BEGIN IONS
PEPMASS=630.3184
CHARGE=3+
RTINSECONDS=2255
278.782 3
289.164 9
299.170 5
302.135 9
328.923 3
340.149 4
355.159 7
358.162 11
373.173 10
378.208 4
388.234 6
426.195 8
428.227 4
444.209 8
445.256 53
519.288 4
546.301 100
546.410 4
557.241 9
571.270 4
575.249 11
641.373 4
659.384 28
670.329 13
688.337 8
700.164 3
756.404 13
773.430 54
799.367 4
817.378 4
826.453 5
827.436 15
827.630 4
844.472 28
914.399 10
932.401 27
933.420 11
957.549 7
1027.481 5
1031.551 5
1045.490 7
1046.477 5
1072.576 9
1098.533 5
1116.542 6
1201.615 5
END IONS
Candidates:
* AATEAMLEDLANLTGVNR - very strong
Modified residues: none
Chemical formula: C78H133N23O29S
Monoisotopic mass: 1887.9360 Da
Mass error: -1.4 ppm
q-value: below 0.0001
Protein match: FKBP-type peptidyl-prolyl isomerase, trigger factor family (MXAN_1178, Q1DD35)
Species: Myxococcus xanthus
Precursor neutral mass: 1887.933 Da
Stretches of unproven order: A1-E4, N17-R18
Fragment annotation: 289.164: y2; 299.170: int. LAN; 302.135: int. ATE; 340.149: int. LED-H2O; 355.159: b4-H2O; 358.162: int. LED; 373.173: b4; 378.208: y7-H2O++; 388.234: y3; 426.195: b5-H2O; 428.227: y4-NH3; 444.209: b5; 445.256: y4; 546.301: y5; 557.241: b6-H2O; 575.249: b6; 641.373: y6-H2O; 659.384: y6; 670.329: b7-H2O; 688.337: b7; 756.404: y7-NH3; 773.430: y7; 799.367: b8-H2O; 817.378: b8; 826.453: y8-H2O; 827.436: y8-NH3; 844.472: y8; 914.399: b9-H2O; 932.401: b9; 957.549: y9; 1027.481: b10-H2O; 1045.490: b10; 1072.576: y10; 1116.542: b11; 1201.615: y11

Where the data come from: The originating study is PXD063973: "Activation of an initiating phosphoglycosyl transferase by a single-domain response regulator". Species: Myxococcus xanthus DK 1622. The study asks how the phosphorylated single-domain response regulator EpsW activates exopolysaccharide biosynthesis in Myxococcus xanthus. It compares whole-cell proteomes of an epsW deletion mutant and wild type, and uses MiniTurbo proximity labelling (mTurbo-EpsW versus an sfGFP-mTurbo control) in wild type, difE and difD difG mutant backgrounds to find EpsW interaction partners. The sample: strain: DK1622 background; material: cells. Enzyme used for proteolysis: trypsin. Run on Orbitrap Exploris 480, fragmented with HCD.